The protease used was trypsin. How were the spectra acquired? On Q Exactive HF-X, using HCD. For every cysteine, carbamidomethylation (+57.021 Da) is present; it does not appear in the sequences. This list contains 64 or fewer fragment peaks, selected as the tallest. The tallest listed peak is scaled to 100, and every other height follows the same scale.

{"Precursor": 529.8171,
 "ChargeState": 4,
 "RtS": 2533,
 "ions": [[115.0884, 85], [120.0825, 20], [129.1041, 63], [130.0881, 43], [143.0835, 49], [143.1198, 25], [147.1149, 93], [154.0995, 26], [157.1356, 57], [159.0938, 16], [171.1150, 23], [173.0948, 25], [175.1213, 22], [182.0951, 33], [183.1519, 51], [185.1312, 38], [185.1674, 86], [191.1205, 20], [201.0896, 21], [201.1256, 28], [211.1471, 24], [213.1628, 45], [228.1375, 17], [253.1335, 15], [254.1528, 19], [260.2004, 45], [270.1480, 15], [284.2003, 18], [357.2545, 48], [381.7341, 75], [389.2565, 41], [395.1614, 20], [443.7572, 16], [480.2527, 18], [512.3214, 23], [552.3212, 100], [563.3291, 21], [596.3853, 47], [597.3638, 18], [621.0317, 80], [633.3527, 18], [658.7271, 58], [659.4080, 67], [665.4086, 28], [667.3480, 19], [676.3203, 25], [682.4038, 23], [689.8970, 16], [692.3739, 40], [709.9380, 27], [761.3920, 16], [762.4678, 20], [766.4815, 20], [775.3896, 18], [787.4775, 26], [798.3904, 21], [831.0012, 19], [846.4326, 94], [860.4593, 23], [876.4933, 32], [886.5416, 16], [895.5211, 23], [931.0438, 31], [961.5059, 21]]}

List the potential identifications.
AAIAEELKDRPVVQPAAPIK 99%

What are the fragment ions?
115.0884 (a_2+), 129.1041 (y_1-H2O+), 130.0881 (y_1-NH3+), 143.0835 (b_2+), 147.1149 (y_1+), 260.2004 (y_2+), 357.2545 (y_3+), 596.3853 (y_6+), 621.0317 (y_17+++), 658.7271 (y_18+++), 682.4038 (y_19+++), 709.9380 (y_13++), 766.4815 (y_14++), 831.0012 (y_15++), 895.5211 (y_16++), 931.0438 (y_17++)

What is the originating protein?
Membrane protein insertase YidC (yidC, A0AAW9K1B9, Carnobacterium maltaromaticum), residues 256 to 275.

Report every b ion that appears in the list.
b2.

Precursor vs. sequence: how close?
The computed m/z is 529.8086; the error is therefore +16.1 ppm.